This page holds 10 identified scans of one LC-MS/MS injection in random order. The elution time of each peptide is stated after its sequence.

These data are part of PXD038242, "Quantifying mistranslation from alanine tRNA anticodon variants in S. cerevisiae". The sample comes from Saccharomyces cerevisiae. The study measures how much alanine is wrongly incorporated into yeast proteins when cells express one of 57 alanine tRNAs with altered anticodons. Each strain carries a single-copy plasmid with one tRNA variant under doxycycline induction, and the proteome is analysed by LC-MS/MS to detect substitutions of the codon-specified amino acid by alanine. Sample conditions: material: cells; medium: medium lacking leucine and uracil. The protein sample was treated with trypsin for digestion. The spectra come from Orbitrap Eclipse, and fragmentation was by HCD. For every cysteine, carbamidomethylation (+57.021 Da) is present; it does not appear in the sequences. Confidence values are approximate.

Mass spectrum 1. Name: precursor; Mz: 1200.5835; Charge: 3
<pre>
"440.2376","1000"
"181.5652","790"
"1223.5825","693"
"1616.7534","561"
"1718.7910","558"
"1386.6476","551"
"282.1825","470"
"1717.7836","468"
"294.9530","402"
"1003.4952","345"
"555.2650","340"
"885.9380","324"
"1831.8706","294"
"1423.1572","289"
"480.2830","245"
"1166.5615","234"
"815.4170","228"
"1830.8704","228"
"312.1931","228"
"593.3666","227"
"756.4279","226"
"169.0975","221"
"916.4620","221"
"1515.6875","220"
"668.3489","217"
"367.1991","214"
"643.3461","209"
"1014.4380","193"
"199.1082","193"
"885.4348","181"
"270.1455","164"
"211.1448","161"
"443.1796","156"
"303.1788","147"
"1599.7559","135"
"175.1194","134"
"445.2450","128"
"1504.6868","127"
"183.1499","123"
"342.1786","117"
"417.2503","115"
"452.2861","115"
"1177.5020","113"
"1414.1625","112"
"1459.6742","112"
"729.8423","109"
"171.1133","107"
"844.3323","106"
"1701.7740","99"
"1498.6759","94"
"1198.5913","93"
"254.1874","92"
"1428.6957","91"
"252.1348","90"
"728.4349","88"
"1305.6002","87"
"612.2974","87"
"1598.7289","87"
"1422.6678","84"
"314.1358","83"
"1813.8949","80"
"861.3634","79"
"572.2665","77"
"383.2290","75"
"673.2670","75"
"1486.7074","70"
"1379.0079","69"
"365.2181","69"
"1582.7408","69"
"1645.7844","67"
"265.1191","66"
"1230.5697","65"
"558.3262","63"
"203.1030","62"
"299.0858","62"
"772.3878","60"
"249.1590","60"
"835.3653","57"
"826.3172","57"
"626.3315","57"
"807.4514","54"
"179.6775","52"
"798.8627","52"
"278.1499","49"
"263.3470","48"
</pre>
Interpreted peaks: int PA at 169.0975, int PT-28 at 171.1133, y1 at 175.1194, a2 at 183.1499, int PT at 199.1082, int TT at 203.1030, b2 at 211.1448, int TPA-18 at 252.1348, int TPA at 270.1455, int PAI at 282.1825, y2 at 303.1788, b3 at 312.1931, int GNK(ac) at 342.1786, int PTPA at 367.1991, int TPAI at 383.2290, y3 at 440.2376, int PTED at 443.1796, int PAIY at 445.2450, a5 at 452.2861, b5 at 480.2830, y4 at 555.2650, b6 at 593.3666, y10(2+) at 612.2974, int PTPAIY at 643.3461, y5 at 668.3489, int PTEDTE at 673.2670, a7 at 728.4349, b7 at 756.4279, y6 at 815.4170, b16(2+) at 885.4348, b16(2+) 13C at 885.9380, y7 at 916.4620, y8 at 1003.4952, y9 at 1166.5615, b11 at 1198.5913, y10 at 1223.5825, y11 at 1386.6476, b13 at 1428.6957, y12-17 at 1498.6759, y12 at 1515.6875, b15-17 at 1582.7408, y13-18 at 1598.7289, b15 at 1599.7559, y14 at 1717.7836, y14 13C at 1718.7910, y15 at 1830.8704, y15 13C at 1831.8706
Peptide: IPTPAIYPTEDTEGNK(ac)LTTEYGYSTFIDHQR (prob. 98%)
RT (min): 74.1

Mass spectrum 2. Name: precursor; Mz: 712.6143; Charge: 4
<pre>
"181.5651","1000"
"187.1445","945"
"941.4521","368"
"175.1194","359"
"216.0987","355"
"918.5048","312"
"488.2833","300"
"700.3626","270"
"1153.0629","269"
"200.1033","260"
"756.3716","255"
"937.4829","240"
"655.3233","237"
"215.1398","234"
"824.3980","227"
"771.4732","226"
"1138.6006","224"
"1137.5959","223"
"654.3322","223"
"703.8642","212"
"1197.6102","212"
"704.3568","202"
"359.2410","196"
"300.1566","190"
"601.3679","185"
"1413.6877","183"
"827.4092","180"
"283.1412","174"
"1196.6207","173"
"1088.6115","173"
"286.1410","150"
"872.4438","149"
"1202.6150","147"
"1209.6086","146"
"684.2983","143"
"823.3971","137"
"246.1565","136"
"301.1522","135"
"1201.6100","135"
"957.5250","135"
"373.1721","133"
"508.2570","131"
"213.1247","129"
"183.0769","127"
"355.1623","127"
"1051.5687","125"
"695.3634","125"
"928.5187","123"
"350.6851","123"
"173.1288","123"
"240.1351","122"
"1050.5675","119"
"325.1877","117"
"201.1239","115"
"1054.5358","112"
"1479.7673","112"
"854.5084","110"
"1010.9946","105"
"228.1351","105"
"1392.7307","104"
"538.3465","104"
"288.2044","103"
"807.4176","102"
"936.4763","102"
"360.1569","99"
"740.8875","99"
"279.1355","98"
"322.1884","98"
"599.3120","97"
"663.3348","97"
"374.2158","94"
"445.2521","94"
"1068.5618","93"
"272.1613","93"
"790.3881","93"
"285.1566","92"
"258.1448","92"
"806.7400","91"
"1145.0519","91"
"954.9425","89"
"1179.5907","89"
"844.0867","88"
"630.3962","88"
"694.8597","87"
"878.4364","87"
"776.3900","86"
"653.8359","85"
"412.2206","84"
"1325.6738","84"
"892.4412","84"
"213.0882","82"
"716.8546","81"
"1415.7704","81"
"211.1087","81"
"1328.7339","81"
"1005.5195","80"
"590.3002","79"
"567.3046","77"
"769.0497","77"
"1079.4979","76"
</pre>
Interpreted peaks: y1 at 175.1194, a2 at 187.1445, b2 at 215.1398, int IGG at 228.1351, int GGK(ac) at 285.1566, int PDF at 360.1569, b4-18 at 412.2206, y4 at 508.2570, y5 at 655.3233, y6 at 756.3716, y20(3+) at 769.0497, y21(3+) at 806.7400, y7 at 827.4092, y23(3+) at 878.4364, y8 at 941.4521, y17(2+) at 1010.9946, y9 at 1054.5358, y20(2+) at 1153.0629, y10 at 1201.6100, y10 13C at 1202.6150, y21(2+) at 1209.6086, y12 at 1413.6877
Peptide: TLSQIGGK(ac)LHYGHPDFINATFMTTR (prob. 99%)
RT (min): 70.7

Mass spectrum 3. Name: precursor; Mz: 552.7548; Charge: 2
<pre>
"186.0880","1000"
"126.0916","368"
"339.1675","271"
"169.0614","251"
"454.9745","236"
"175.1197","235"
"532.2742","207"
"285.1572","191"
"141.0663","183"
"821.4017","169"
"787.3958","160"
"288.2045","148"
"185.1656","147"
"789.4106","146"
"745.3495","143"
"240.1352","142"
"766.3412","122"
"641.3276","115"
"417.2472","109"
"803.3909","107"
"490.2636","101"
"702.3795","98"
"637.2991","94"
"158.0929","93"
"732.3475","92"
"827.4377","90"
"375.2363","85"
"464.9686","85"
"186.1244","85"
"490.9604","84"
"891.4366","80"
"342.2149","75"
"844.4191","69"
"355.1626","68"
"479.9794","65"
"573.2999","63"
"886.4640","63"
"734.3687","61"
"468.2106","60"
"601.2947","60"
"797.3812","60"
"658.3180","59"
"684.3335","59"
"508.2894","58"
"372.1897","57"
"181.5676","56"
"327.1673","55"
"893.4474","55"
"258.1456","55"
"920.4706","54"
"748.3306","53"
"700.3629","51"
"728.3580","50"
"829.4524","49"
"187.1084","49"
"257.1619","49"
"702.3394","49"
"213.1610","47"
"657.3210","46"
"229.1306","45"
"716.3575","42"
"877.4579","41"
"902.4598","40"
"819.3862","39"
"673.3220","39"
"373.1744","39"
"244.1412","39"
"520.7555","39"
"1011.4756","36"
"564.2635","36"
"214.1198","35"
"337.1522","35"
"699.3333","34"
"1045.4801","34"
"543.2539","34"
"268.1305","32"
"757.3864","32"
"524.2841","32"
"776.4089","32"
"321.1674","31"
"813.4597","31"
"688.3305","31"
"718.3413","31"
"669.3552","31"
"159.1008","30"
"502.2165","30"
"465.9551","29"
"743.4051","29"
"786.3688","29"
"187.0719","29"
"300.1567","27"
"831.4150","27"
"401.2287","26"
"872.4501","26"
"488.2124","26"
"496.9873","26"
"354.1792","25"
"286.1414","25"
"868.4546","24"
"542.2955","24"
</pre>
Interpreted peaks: immonium K(ac)-17 at 126.0916, a2 at 141.0663, y1-17 at 158.0929, b2 at 169.0614, y1 at 175.1197, y2 at 288.2045, b3 at 339.1675, y3 at 375.2363, b4 at 468.2106, y4 at 490.2636, parent-64(2+) at 520.7555, y5-64 at 573.2999, y5 at 637.2991, y6-64 at 702.3394, y6-18 at 748.3306, y6 at 766.3412, y7-64 at 872.4501
Peptide: (pyro)-QGK(ac)EM(ox)DSLR (prob. 99%)
RT (min): 24.5

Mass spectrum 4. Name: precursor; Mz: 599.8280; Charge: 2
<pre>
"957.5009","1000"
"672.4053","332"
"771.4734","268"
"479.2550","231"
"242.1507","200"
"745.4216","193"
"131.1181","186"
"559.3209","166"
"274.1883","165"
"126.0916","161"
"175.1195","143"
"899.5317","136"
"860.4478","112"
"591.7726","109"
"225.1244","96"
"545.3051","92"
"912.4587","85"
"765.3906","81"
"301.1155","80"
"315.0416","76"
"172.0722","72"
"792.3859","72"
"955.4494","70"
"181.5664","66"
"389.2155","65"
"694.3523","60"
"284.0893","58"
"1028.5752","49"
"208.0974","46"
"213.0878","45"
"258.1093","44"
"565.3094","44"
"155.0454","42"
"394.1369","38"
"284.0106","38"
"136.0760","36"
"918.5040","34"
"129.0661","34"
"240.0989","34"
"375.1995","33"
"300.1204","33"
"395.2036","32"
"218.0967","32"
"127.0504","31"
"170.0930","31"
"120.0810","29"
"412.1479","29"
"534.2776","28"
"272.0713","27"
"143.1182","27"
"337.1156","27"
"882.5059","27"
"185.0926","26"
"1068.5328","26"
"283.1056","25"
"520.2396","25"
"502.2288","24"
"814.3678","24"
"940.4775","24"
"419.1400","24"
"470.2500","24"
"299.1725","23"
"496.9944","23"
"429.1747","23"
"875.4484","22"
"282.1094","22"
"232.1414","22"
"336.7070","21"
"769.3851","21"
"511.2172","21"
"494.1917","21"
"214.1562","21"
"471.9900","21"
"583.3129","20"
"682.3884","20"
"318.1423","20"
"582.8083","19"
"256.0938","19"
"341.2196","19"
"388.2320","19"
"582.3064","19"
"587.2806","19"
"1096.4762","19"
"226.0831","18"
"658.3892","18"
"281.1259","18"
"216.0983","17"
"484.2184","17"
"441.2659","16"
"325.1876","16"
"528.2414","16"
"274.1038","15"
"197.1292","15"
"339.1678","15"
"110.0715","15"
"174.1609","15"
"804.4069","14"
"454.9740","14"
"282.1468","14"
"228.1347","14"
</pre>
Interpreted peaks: immonium K(ac)-17 at 126.0916, immonium K(ac) at 143.1182, y1 at 175.1195, a2 at 214.1562, b2-17 at 225.1244, b2 at 242.1507, int PDS-18 at 282.1094, int PDS at 300.1204, y3 at 375.1995, y8-18(2+) at 470.2500, y8(2+) at 479.2550, y9-18(2+) at 534.2776, y4 at 545.3051, int PDSIK(ac) at 583.3129, y5 at 658.3892, y6 at 745.4216, y7 at 860.4478, y8-17 at 940.4775, y8 at 957.5009, y9-17 at 1068.5328
Peptide: LQPDSIK(ac)AER (prob. 99%)
RT (min): 30.4

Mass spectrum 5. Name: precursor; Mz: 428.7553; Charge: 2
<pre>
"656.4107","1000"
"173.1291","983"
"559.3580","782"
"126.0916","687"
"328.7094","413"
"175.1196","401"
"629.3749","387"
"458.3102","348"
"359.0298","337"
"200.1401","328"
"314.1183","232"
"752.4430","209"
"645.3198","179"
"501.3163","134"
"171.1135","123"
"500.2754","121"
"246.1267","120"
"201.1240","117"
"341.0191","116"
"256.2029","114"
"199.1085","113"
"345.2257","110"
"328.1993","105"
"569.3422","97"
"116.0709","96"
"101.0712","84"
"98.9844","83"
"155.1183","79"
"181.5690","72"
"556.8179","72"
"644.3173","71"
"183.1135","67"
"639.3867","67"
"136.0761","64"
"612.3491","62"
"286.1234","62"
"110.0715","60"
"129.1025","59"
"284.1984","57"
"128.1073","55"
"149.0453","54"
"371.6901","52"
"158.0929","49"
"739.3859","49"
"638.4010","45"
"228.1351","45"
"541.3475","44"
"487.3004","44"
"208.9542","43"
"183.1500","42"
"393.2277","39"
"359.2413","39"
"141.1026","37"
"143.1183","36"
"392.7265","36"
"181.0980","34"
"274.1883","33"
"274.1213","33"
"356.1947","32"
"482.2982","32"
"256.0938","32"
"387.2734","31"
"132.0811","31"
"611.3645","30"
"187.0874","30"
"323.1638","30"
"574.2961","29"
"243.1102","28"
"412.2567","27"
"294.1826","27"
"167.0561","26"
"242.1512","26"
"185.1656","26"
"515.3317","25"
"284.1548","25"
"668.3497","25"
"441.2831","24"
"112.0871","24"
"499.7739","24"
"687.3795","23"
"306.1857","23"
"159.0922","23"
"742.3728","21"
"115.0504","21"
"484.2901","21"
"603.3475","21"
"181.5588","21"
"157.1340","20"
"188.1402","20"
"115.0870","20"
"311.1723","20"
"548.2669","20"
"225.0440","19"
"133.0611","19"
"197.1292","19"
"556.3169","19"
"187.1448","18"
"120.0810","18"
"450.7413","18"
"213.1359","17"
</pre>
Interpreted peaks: immonium Q at 101.0712, immonium R-17 at 112.0871, y1-17 at 158.0929, y1 at 175.1196, a2 at 200.1401, b2 at 228.1351, y2 at 274.1883, a3 at 328.1993, b3 at 356.1947, y3 at 387.2734, y4-17 at 484.2901, y4 at 501.3163, y5-17 at 612.3491, y5 at 629.3749
Peptide: NIQNLVR (prob. 99%)
RT (min): 30.8

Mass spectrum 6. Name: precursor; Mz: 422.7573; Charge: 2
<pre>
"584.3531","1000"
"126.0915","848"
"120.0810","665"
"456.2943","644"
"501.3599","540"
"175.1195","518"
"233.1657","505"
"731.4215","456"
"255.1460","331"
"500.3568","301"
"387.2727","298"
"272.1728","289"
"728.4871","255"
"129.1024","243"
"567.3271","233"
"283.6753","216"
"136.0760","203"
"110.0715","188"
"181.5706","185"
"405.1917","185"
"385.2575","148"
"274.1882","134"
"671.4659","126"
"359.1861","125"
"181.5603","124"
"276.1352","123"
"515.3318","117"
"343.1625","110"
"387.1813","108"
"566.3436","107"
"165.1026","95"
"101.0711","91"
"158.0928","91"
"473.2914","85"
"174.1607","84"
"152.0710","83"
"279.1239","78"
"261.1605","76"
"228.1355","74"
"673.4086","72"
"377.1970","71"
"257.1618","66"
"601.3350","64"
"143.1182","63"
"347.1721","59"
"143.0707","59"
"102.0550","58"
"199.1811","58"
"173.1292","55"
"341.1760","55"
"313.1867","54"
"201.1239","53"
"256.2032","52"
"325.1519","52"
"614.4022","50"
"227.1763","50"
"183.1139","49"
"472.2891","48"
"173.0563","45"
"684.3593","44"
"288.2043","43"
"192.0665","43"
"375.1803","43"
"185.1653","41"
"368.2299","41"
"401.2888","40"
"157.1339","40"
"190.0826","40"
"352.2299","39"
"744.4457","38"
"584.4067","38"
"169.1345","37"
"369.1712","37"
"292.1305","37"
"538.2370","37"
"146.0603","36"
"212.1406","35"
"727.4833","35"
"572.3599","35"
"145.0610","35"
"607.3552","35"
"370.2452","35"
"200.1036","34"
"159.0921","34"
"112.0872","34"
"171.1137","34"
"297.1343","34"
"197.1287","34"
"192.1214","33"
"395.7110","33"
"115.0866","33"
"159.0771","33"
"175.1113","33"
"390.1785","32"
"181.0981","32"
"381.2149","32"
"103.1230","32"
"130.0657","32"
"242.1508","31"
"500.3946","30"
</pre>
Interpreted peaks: immonium Q at 101.0711, immonium R-17 at 112.0872, immonium F at 120.0810, y1-17 at 158.0928, y1 at 175.1195, a2 at 233.1657, y2-17 at 255.1460, b2 at 261.1605, y2 at 272.1728, int QAL at 313.1867, int FQA at 347.1721, y3-17 at 368.2299, y3 at 385.2575, y4 at 456.2943, y5-17 at 567.3271, y5 at 584.3531, y6 at 731.4215
Peptide: IFQALPR (prob. 99%)
RT (min): 40.3

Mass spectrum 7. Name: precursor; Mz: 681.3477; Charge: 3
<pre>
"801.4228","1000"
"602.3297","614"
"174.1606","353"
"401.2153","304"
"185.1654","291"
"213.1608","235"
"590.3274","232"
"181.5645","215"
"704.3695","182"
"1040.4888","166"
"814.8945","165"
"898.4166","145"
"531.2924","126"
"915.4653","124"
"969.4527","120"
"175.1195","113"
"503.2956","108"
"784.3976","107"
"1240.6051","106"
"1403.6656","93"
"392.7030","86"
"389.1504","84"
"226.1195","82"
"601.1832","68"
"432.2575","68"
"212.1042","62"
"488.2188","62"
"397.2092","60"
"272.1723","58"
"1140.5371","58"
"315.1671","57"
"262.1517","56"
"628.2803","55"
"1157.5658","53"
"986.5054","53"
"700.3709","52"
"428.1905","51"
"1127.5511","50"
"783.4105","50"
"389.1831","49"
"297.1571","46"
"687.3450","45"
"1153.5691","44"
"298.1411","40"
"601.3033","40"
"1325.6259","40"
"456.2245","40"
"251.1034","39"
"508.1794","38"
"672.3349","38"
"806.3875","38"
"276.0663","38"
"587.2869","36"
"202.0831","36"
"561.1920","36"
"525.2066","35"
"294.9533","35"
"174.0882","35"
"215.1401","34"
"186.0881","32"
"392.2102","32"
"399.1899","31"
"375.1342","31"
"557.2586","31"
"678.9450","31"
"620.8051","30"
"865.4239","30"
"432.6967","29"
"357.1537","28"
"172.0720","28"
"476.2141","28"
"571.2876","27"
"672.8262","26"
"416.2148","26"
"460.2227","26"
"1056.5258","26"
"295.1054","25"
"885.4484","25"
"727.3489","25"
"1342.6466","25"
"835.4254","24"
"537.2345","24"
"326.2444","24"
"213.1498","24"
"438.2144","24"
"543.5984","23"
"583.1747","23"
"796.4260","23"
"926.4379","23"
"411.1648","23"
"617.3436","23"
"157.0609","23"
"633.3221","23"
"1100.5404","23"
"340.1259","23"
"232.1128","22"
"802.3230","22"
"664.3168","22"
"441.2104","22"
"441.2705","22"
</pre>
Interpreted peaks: int GN at 172.0720, int NS-28 at 174.0882, y1 at 175.1195, a2 at 185.1654, int GQ at 186.0881, int NS at 202.0831, int NP at 212.1042, b2 at 213.1608, y2 at 262.1517, int DC at 276.0663, b3 at 326.2444, int GQGN at 357.1537, int DCV at 375.1342, int IDC at 389.1504, y7-18(2+) at 392.2102, y7-17(2+) at 392.7030, y7(2+) at 401.2153, int SAK(ac)S at 416.2148, y3 at 432.2575, b4 at 441.2705, int VIDC at 488.2188, y4 at 503.2956, y5 at 590.3274, b5 at 601.3033, y6-17 at 687.3450, b6 at 700.3709, y6 at 704.3695, y7-18 at 783.4105, y7-17 at 784.3976, y7 at 801.4228, b8 at 885.4484, y8 at 915.4653, y9 at 986.5054, b10 at 1056.5258, y10 at 1100.5404, b11 at 1127.5511, y11-17 at 1140.5371, y11 at 1157.5658, y13-17 at 1325.6259, y13 at 1342.6466
Peptide: IVIDCVGQGNANPNSAK(ac)SR (prob. 90%)
RT (min): 38.2

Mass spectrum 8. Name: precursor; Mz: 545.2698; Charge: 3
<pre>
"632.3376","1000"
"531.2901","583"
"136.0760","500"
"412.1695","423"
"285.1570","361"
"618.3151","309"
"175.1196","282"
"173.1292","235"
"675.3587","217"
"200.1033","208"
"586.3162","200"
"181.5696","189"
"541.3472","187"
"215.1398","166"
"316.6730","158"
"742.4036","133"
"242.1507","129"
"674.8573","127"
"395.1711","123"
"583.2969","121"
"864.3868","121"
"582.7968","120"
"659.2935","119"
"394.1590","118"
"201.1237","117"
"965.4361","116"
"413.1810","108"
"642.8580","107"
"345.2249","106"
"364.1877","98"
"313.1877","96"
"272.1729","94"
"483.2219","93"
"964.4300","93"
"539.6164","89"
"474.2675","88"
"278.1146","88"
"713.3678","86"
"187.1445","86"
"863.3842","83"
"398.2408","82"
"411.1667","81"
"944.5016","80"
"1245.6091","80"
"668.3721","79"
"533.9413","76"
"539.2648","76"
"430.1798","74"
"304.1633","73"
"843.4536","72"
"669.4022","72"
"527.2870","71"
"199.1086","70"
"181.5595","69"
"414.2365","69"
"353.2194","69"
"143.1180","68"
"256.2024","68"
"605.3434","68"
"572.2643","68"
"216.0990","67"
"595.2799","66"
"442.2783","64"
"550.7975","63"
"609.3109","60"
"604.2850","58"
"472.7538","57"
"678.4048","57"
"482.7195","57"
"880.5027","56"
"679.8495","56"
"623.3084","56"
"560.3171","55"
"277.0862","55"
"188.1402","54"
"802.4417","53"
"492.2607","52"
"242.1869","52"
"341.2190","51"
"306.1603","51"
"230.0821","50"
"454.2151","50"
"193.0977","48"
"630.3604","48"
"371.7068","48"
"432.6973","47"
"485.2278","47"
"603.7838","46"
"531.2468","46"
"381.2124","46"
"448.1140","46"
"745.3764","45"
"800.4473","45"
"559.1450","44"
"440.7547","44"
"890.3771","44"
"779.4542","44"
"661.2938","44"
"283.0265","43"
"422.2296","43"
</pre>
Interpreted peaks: immonium K(ac) at 143.1180, a2 at 173.1292, y1 at 175.1196, b2 at 201.1237, y2 at 304.1633, y5(2+) at 316.6730, int CDDG at 448.1140, y3 at 474.2675, y4 at 531.2901, parent-18(3+) at 539.2648, y5 at 632.3376, y7 at 802.4417
Peptide: SLLQCDDGITGK(ac)ER (prob. 99%)
Apparently also in the isolation window: GGYM(ox)ELTGFSHEMR/3 at m/z 544.24, with b3 at 278.1146, y2 at 306.1603, y4 at 572.2643, y5 at 659.2935, y7 at 863.3842, y8 at 964.4300
RT (min): 44.5

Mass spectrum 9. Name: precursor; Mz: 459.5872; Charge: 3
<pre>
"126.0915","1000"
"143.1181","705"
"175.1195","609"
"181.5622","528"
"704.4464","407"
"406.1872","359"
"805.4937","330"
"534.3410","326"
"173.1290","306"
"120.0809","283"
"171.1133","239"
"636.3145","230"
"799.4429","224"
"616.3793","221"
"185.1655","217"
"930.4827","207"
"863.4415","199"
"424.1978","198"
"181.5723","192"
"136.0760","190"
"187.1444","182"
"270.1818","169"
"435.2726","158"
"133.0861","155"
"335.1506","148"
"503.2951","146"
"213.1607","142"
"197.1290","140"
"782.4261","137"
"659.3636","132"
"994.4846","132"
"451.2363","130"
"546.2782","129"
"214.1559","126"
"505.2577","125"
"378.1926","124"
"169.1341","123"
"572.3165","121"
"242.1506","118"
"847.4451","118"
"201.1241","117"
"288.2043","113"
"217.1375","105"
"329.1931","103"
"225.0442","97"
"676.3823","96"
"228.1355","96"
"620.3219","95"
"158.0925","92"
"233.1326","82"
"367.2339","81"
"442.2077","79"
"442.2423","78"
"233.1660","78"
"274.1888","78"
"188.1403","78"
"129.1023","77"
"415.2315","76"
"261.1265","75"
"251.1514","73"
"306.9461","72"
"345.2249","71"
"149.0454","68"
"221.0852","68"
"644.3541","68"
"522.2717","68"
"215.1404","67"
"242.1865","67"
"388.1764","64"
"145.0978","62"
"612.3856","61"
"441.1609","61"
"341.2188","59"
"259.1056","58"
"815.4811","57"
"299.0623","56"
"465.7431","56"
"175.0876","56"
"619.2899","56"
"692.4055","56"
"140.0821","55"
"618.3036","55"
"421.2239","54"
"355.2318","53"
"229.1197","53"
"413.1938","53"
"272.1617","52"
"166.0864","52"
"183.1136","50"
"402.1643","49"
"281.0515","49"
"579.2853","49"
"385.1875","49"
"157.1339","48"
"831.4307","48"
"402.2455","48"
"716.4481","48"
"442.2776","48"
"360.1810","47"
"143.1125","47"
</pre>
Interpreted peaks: immonium K(ac)-17 at 126.0915, a2 at 143.1181, y1-17 at 158.0925, b2 at 171.1133, y1 at 175.1195, a3 at 242.1865, b3 at 270.1818, y2 at 274.1888, y3 at 421.2239, y4 at 522.2717, y5-64 at 572.3165, y5-18 at 618.3036, y5-17 at 619.2899, y5 at 636.3145, y11-18(2+) at 644.3541, y7-64 at 799.4429, y7 at 863.4415, y8-64 at 930.4827, y8 at 994.4846
Peptide: AVVLMGK(ac)NTM(ox)VR (prob. 99%)
RT (min): 48.5

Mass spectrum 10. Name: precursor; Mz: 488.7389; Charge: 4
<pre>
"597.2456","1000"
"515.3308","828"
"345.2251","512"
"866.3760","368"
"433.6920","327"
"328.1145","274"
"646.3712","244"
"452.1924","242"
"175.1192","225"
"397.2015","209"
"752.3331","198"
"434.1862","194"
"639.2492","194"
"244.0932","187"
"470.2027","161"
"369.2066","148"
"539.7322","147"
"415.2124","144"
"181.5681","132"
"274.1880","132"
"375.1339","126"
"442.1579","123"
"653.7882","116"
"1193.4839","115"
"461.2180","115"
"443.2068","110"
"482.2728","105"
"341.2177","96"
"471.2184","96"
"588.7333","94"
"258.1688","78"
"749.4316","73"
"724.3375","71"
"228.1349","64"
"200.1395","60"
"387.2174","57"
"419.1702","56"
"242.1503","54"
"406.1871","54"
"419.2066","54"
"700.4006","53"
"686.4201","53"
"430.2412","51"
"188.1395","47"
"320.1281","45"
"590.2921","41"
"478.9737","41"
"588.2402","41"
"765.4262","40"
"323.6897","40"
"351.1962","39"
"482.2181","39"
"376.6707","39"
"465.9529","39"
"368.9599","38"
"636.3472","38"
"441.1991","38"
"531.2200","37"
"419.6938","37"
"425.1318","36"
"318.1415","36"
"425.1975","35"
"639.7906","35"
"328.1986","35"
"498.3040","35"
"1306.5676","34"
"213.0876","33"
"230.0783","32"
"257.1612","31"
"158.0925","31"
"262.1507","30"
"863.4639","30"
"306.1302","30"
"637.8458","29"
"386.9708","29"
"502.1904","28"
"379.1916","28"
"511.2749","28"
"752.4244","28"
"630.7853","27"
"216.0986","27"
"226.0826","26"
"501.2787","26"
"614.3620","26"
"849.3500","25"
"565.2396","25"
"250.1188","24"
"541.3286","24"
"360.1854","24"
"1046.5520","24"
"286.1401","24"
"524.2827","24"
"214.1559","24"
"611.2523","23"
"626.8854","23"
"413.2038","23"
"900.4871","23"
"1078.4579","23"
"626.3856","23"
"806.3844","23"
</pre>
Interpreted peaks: y1-17 at 158.0925, y1 at 175.1192, int IN-28 at 200.1395, int PD at 213.0876, int K(ac)A-28 at 214.1559, int IN at 228.1349, int K(ac)A at 242.1503, y2-17 at 257.1612, y4(2+) at 258.1688, y2 at 274.1880, b5(2+) at 320.1281, y5(2+) at 323.6897, int PDD at 328.1145, y3-17 at 328.1986, int K(ac)AV at 341.2177, y3 at 345.2251, b6(2+) at 376.6707, b7(2+) at 433.6920, int PDDL at 441.1991, int NPDD at 442.1579, b8(2+) at 482.2181, y4-17 at 498.3040, b4 at 502.1904, y4 at 515.3308, b9-17(2+) at 531.2200, b9(2+) at 539.7322, b10-18(2+) at 588.2402, b10-17(2+) at 588.7333, b10(2+) at 597.2456, a5 at 611.2523, b5 at 639.2492, y5 at 646.3712, b11(2+) at 653.7882, a6 at 724.3375, b6 at 752.3331, b7-17 at 849.3500, b7 at 866.3760, b9 at 1078.4579, b10 at 1193.4839, b11 at 1306.5676
Peptide: DDRDHINPDDLMK(ac)AVR (prob. 99%)
RT (min): 56.0